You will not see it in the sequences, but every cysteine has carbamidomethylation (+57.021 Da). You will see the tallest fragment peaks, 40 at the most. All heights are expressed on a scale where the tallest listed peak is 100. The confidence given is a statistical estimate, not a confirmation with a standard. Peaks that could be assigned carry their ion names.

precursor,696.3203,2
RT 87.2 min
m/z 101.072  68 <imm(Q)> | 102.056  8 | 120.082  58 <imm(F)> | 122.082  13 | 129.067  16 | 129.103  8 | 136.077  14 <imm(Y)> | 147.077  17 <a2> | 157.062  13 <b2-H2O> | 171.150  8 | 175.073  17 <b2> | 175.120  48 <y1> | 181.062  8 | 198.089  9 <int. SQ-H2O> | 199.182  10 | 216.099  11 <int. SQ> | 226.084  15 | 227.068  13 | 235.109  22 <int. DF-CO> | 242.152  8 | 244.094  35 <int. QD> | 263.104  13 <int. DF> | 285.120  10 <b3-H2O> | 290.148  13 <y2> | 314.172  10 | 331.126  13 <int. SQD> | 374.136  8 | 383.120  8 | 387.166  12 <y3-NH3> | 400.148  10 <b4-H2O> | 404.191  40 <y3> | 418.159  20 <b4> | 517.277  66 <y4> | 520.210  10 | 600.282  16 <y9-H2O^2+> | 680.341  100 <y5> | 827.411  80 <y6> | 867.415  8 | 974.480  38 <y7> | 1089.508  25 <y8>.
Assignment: SSQDFFYLNDR
Reliability: very high
Mods: none
Precursor error: +7.7 ppm
Explained intensity: 84%
Bonds covered: 9 of 10
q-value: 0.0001
Neutral mass: 1390.626 Da
Stretches of unproven order: none

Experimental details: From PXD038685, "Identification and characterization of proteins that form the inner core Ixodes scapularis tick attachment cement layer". The study's record names Ixodes scapularis and Oryctolagus cuniculus. Sample details: extract: urea protein extract, trypsin digest. enzyme=trypsin. The instrument in this experiment was Q Exactive HF.